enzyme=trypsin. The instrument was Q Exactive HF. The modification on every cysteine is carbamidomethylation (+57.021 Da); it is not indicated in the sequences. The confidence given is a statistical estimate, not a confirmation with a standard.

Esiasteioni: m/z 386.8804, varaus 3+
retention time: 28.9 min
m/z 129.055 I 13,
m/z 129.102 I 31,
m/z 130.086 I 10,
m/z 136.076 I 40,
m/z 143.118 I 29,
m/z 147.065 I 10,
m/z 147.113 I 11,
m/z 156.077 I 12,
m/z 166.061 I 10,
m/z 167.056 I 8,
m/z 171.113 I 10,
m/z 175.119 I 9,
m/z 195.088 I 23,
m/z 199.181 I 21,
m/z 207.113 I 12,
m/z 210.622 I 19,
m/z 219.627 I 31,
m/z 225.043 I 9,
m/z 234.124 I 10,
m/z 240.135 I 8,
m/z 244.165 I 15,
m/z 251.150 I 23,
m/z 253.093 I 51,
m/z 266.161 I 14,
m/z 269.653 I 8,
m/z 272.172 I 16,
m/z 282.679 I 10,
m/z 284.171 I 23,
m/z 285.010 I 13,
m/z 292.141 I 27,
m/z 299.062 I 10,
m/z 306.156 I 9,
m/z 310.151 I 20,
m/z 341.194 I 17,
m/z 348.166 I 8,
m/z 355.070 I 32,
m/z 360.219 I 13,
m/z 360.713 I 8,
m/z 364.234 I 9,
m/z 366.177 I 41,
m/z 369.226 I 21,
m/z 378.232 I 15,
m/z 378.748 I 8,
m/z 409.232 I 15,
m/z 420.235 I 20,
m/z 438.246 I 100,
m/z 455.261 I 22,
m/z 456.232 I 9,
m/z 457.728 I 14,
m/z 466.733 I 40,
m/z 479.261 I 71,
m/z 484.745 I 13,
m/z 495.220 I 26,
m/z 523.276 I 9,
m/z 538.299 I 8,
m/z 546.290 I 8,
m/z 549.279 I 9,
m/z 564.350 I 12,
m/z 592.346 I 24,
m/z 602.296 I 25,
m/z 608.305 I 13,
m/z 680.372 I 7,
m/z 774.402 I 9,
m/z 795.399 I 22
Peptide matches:
1. IIHDLEPGHK - 99%
Molecular formula: C52H83N15O15
Calculated mass: 1157.6193 Da
Order not fixed by the main ion series: none
Identified fragments: 129.102 = y1-H2O | 130.086 = y1-NH3 | 147.113 = y1 | 199.181 = a2 | 219.627 = y4++ | 240.135 = b4++ | 266.161 = y2-H2O | 284.171 = y2 | 292.141 = internal PGH | 341.194 = y3 | 364.234 = b3 | 366.177 = internal IHD | 420.235 = y4-H2O | 438.246 = y4 | 457.728 = y8-H2O++ | 466.733 = y8++ | 479.261 = b4 | 495.220 = internal HDLE | 523.276 = y9++ | 549.279 = y5-H2O | 564.350 = a5 | 592.346 = b5 | 680.372 = y6 | 795.399 = y7